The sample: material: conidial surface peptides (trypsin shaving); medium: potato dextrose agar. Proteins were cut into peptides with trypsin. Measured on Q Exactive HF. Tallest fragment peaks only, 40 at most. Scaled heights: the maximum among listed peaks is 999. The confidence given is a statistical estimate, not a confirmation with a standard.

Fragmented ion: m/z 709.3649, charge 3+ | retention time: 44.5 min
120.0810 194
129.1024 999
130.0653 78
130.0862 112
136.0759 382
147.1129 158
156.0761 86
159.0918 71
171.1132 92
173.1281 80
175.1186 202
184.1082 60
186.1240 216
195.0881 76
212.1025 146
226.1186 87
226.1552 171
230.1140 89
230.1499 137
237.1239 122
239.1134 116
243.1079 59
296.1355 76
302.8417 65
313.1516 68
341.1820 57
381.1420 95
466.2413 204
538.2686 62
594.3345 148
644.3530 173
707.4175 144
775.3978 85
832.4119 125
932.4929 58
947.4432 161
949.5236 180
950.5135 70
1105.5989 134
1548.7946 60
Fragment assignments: 136.08 immonium Y, 466.24 y3, 175.12 y1, 949.52 y7, 594.33 y4, 212.10 b3-H2O, 707.42 y5, 1105.60 y9, 230.11 b3, 313.15 int. PTN, 1548.79 y13, 932.49 y7-NH3
Rank 1: GATYGKPTNMGVNQLKYQR [probable, 90%]
Elemental formula: C92H148N28O28S
Monoisotopic mass: 2125.0739 Da
Backbone bonds with an ion: 8 of 18
Measured neutral mass: 2125.073 Da